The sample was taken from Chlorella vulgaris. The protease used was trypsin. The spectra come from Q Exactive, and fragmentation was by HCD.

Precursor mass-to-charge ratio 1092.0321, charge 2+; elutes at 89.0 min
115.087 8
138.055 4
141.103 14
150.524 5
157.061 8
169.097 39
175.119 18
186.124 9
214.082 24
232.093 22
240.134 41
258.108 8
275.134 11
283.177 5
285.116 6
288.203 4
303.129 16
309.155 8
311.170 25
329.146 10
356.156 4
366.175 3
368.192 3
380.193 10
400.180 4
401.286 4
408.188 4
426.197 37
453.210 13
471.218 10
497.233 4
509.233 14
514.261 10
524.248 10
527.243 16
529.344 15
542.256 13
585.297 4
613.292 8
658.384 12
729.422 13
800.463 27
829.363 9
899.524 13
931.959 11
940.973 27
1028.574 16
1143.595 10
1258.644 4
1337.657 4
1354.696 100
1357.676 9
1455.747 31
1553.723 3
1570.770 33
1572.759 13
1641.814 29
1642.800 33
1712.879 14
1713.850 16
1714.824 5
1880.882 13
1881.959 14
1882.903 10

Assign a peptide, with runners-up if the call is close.
1. SSGAPAAADTPNDEVAAEQLLR	confident

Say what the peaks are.
int(AP-CO) 141.103, b2-H2O 157.061, int(AP) 169.097, y1 175.119, b3-H2O 214.082, b3 232.093, int(APA) 240.134, int(EQ) 258.108, a4 275.134, b4-H2O 285.116, y2 288.203, b4 303.129, int(APAA) 311.170, int(AEQ) 329.146, b5 400.180, y3 401.286, int(PAAAD) 426.197, b6-H2O 453.210, b6 471.218, a7 514.261, b7-H2O 524.248, int(PAAADT) 527.243, y4 529.344, b7 542.256, a8 585.297, b8 613.292, y5 658.384, y6 729.422, y7 800.463, b10 829.363, y8 899.524, y18-H2O++ 931.959, y18++ 940.973, y9 1028.574, y10 1143.595, y12-NH3 1337.657, y12 1354.696, y13 1455.747, y14-NH3 1553.723, y14 1570.770, y15 1641.814

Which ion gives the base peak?
mz=1354.696; ion=y12; description=the last 12 residues (PNDEVAAEQLLR), charge 1+

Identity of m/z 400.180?
You are looking at b5 at m/z 400.180, which corresponds to the first 5 residues (SSGAP), charge 1+.

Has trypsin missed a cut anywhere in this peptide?
Count: 0.